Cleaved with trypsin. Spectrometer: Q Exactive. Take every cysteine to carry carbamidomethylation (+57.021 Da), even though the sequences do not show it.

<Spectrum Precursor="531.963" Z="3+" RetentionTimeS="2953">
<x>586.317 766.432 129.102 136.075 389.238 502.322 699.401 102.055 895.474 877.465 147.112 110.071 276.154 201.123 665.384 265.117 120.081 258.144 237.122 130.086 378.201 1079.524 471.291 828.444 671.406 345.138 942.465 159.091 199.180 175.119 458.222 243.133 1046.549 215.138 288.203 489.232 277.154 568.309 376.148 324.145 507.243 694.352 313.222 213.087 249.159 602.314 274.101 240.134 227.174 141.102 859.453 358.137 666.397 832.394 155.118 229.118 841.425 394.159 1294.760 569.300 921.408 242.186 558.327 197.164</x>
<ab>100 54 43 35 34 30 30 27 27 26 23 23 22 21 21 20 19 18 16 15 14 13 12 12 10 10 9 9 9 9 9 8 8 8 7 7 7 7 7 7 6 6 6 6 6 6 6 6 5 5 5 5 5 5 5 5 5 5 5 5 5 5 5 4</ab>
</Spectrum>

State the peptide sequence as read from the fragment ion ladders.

Taking the precursor at m/z 531.963 with its charge of 3+, we get a neutral mass of 1592.867 Da.

Stepping through the y ions from the C-terminus, beginning from water plus a proton (19.018):
y1 147.112: +128.094 = K
y2 276.154: +129.042 = E
y3 389.238: +113.084 = L/I
y4 502.322: +113.084 = L/I
y5 665.384: +163.062 = Y
y6 766.432: +101.048 = T
y7 895.474: +129.042 = E
Last y ion to MH+: 698.40 = a gap, left open

b ions in order from the N-terminus, measured from a proton (1.007):
b2 242.186: +241.179 = a gap that fits K + L/I (order open)
b3 313.222: +71.036 = A
b5 471.291: +158.069 = a gap that fits A + S, or G + T (order open)
b6 586.317: +115.026 = D
b7 699.401: +113.084 = L/I
b8 828.444: +129.043 = E

These singly charged ions give only part of the sequence: [gap 241.179]A[gap 158.069]DLETYLLEK. Any L could be I.

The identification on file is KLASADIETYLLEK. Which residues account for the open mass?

KL accounts for the 241.179 gap (calc. 241.179).
SA accounts for the 158.069 gap (calc. 158.069).
The peptide's calculated mass is 1592.866 Da.

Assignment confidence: firm
Interpreted peaks:
102.06  Imm-E
129.10  y1-18
130.09  y1-17
136.08  Imm-Y
147.11  y1
199.18  int LL-28
201.12  int DI-28
215.14  int IE-28
227.17  int LL
229.12  int DI
237.12  int TY-28
242.19  b2
243.13  int IE
249.16  int YL-28
258.14  y2-18
265.12  int TY
274.10  int SAD
276.15  y2
277.15  int YL
313.22  b3
345.14  int ASAD
376.15  int ETY-18
378.20  int TYL
389.24  y3
394.16  int ETY
471.29  b5
502.32  y4
507.24  int IETY
558.33  a6
568.31  b6-18
586.32  b6
665.38  y5
671.41  a7
699.40  b7
766.43  y6
828.44  b8
877.47  y7-18
895.47  y7